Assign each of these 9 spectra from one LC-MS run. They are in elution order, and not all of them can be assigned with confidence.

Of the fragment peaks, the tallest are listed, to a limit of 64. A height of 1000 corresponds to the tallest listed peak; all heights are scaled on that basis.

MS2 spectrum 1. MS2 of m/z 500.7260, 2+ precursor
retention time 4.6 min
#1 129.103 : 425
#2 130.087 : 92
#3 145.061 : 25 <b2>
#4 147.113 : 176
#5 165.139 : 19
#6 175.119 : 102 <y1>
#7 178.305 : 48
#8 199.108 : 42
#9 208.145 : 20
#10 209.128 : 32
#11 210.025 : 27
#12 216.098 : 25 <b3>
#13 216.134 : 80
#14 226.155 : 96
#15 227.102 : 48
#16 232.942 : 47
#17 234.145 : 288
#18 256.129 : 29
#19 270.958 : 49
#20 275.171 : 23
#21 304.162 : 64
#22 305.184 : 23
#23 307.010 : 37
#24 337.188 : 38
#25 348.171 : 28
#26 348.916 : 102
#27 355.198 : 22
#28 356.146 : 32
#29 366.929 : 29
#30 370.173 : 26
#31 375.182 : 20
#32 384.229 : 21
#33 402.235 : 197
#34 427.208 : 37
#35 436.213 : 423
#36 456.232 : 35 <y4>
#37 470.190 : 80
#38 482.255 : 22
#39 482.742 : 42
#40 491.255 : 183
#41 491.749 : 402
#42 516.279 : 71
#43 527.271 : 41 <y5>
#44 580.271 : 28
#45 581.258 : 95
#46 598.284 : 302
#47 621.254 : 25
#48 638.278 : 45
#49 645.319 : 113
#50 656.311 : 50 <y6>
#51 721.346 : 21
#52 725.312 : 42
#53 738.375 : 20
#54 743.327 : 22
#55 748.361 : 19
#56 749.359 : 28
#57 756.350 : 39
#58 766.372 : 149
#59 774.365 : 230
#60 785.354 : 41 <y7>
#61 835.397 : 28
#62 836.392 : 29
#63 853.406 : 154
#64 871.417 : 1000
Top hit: SGAEEASGHR
Assignment confidence: 0.80
Likely also present: KPEENPASK/2 at m/z 500.26, with 147.113: y1, 226.155: b2, 234.145: y2, 305.184: y3, 355.198: b3, 402.235: y4, 516.279: y5, 598.284: b5, 645.319: y6, 766.372: b7, 774.365: y7, 853.406: b8, 871.417: y8

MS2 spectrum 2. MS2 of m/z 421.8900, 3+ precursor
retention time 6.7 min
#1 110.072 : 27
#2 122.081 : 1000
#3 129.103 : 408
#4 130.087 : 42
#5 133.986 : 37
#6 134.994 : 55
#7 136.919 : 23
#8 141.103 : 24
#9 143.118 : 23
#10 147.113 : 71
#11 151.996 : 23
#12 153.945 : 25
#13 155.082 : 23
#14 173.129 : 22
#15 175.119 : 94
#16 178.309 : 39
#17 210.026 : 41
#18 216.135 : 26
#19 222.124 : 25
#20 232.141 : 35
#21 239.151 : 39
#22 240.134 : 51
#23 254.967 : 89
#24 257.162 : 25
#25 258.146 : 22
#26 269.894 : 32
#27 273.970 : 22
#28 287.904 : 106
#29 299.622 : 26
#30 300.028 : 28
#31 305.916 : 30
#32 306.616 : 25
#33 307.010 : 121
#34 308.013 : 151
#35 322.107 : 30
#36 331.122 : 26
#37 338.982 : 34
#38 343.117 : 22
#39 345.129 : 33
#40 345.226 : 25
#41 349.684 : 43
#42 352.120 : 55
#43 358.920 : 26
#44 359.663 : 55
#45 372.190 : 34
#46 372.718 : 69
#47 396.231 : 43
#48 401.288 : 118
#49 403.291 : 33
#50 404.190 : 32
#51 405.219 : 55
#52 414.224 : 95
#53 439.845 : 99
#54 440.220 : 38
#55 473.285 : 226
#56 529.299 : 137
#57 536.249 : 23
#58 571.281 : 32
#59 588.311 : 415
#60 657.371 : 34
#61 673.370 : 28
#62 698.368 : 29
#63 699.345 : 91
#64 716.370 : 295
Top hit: no confident match

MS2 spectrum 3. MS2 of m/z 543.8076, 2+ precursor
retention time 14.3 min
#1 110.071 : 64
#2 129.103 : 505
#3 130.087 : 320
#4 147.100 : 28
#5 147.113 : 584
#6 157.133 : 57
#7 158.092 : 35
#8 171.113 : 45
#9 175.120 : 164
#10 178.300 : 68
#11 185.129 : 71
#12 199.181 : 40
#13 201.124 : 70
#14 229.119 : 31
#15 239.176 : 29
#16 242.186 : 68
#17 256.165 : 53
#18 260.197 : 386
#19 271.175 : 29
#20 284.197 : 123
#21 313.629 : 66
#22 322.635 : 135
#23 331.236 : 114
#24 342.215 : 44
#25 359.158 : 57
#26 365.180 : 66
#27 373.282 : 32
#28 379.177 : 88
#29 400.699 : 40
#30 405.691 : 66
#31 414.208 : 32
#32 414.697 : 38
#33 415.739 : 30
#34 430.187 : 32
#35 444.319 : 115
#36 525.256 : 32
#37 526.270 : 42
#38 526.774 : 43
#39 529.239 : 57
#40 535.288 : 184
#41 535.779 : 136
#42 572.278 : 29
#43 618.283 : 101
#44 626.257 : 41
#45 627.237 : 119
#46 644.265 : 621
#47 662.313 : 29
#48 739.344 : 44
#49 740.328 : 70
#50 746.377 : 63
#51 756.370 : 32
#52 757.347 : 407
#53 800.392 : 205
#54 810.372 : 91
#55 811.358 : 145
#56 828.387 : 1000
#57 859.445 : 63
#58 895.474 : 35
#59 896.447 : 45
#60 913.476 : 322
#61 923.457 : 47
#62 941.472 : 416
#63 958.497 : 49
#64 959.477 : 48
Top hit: none found

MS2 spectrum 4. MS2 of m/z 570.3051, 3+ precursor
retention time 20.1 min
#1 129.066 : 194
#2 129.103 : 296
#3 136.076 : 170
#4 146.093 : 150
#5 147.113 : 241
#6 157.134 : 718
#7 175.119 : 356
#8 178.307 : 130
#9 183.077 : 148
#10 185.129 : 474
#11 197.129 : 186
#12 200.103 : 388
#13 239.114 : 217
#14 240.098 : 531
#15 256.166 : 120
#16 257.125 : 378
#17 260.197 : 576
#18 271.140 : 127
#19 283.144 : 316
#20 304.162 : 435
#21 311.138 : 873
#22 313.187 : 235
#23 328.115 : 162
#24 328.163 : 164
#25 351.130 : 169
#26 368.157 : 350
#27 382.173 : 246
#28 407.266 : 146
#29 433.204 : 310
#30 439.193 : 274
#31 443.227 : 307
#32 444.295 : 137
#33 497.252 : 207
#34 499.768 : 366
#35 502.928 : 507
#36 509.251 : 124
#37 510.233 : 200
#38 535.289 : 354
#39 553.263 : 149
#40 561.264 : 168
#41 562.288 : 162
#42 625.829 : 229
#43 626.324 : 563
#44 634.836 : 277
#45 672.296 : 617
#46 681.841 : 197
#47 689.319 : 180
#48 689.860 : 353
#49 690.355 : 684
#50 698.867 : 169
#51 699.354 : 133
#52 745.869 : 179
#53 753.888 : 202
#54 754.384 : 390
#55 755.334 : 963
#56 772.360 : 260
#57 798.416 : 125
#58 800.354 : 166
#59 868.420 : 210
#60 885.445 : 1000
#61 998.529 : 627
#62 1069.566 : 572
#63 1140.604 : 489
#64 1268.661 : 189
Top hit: unknown

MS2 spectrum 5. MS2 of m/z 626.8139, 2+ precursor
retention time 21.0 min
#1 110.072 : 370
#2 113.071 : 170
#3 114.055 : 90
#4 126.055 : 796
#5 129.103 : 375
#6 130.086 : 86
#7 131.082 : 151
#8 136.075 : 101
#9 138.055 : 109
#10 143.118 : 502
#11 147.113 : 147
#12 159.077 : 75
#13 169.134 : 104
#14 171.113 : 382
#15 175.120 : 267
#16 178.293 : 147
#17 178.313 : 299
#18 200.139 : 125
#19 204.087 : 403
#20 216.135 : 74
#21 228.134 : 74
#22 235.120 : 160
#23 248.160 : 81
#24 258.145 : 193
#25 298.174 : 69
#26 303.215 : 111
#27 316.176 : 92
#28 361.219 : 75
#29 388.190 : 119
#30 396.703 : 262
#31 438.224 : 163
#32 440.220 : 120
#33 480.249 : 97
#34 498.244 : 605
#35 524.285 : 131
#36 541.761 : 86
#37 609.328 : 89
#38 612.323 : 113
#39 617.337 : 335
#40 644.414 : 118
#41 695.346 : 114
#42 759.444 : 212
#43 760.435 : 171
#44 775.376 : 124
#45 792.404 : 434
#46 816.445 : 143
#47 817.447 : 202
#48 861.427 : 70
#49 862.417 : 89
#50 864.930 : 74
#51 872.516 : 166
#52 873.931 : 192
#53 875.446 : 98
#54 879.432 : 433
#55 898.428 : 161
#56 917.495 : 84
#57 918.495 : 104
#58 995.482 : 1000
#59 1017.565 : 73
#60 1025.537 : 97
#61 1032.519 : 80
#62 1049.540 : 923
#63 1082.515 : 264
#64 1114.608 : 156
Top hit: none found

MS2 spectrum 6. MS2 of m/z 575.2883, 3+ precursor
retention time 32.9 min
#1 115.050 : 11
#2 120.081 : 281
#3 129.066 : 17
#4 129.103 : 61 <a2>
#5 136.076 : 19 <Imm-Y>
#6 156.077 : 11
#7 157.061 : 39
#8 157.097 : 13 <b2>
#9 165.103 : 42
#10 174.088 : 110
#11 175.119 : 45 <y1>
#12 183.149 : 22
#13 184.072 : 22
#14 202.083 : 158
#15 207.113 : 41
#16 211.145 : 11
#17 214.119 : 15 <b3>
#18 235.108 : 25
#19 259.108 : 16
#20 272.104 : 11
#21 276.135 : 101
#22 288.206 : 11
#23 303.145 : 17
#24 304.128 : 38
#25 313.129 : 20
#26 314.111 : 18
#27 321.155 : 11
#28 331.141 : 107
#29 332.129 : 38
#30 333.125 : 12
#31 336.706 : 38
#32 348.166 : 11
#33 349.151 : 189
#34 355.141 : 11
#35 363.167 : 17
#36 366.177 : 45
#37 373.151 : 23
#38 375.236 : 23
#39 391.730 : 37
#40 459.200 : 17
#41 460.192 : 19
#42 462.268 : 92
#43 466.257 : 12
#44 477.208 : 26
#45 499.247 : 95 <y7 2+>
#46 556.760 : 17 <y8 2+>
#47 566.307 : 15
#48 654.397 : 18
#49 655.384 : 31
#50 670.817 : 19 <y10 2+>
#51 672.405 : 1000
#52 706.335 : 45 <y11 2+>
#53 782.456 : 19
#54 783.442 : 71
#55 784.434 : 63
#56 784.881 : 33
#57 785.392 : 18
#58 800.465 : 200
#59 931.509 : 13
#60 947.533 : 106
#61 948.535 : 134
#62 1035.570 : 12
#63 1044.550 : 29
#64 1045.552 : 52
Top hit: GVGVALDDPYENYRR
Assignment confidence: 0.80
Likely also present: NSFQPISSLR/2 at m/z 574.81, with 202.083: b2, 288.206: y2, 349.151: b3, 375.236: y3, 462.268: y4, 477.208: b4, 672.405: y6, 800.465: y7, 947.533: y8

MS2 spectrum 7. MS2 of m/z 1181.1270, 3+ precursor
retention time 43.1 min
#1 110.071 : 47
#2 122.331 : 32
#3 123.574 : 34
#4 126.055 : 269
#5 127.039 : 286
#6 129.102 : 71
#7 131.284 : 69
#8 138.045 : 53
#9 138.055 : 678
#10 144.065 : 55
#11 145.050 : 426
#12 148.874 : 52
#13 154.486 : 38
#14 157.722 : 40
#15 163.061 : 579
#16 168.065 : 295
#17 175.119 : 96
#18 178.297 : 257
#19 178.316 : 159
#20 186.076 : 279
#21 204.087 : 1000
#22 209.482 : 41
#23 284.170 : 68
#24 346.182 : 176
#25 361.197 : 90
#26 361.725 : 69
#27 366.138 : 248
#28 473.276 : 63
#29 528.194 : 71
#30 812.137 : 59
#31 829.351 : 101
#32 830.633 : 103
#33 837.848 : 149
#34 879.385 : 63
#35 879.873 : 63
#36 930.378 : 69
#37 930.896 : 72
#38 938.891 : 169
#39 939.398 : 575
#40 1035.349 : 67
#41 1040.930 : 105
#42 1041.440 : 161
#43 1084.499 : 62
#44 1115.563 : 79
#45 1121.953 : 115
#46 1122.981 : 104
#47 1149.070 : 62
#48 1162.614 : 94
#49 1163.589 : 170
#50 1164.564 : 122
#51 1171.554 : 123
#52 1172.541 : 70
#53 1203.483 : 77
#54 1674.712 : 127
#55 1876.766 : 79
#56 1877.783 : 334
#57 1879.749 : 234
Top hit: none found

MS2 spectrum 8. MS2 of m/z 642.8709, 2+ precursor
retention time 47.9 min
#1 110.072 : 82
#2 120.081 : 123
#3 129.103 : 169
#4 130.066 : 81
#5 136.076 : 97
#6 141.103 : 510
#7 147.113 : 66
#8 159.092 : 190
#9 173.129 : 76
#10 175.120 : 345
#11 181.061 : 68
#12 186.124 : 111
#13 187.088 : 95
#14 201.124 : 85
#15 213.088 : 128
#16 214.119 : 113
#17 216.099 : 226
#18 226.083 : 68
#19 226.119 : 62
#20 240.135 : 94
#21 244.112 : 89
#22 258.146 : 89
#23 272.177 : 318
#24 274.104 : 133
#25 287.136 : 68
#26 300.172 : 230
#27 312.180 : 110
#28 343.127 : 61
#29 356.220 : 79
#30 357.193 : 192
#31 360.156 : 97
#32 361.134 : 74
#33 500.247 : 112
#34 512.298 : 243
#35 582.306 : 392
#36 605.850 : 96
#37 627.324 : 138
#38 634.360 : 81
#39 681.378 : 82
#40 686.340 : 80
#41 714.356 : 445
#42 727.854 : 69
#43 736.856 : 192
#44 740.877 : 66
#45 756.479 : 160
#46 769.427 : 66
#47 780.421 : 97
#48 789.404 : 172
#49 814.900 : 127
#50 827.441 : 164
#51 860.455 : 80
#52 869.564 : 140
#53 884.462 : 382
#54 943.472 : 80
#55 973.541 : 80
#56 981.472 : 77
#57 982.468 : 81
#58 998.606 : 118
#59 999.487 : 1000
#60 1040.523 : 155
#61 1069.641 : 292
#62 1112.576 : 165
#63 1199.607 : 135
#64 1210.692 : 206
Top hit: none found

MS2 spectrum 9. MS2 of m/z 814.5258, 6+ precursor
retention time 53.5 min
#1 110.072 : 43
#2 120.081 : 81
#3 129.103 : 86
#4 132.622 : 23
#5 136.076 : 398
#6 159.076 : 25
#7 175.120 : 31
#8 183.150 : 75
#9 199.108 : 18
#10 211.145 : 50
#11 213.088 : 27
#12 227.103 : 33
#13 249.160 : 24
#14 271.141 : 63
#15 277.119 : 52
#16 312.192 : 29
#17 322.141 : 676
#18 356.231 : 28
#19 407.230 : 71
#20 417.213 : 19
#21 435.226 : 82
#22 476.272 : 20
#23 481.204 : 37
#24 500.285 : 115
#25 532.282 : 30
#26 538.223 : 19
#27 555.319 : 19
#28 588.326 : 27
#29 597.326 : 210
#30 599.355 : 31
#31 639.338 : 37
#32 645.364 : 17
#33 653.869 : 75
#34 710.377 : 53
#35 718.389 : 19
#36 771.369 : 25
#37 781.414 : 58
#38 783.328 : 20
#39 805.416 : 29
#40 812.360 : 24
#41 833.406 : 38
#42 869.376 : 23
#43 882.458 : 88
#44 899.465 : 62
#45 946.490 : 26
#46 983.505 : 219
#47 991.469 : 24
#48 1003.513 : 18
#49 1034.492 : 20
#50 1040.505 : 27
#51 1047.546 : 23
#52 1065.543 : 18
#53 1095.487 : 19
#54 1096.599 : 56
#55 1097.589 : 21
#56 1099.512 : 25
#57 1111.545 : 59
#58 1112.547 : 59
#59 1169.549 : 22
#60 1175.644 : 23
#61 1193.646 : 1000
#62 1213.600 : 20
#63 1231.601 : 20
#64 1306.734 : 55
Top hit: unidentified
A peptide near this m/z would explain some peaks: TGYLPITTAAYDLTK/2 at m/z 814.44, with 159.076: b2, 322.141: b3, 435.226: b4, 476.272: y4, 639.338: y5, 645.364: b6, 710.377: y6, 781.414: y7, 882.458: y8, 983.505: y9, 1193.646: y11, 1306.734: y12

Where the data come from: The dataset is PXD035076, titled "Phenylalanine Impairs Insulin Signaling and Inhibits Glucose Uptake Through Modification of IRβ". The sample material stems from Homo sapiens. Sample details: strain: HepG2; material: cells; genotype: ectopic expression of FLAG-tagged insulin receptor; extract: anti-FLAG immunoprecipitation of insulin receptor, on-bead trypsin digest. The peptides result from digestion with trypsin. How were the spectra acquired? On Orbitrap Fusion Lumos, using HCD.